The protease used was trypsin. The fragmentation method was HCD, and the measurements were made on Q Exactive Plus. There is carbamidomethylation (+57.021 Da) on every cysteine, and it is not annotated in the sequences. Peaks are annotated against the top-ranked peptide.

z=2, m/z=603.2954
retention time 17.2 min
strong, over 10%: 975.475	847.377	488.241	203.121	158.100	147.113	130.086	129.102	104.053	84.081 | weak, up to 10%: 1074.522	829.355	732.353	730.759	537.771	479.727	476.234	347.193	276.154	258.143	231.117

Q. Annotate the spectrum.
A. 84.081 = imm K-NH3; 104.053 = imm M; 129.102 = y1-H2O; 130.086 = y1-NH3; 147.113 = y1; 203.121 = a2; 231.117 = b2; 258.143 = y2-H2O; 276.154 = y2; 347.193 = y3; 476.234 = y4; 479.727 = y8-NH3++; 488.241 = y8++; 537.771 = y9++; 732.353 = y6; 829.355 = y7-H2O; 847.377 = y7; 975.475 = y8; 1074.522 = y9

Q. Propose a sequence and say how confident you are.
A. MVKDQQEAEK (near certain, 99%)

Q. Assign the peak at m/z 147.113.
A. What appears at m/z 147.113 is y1, namely the last residue (K), charge 1+.

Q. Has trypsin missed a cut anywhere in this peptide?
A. Cleavage was missed after K3, for a total of 1.

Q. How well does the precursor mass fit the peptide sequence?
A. From the calculated m/z, 603.2952, an error of +0.4 ppm follows.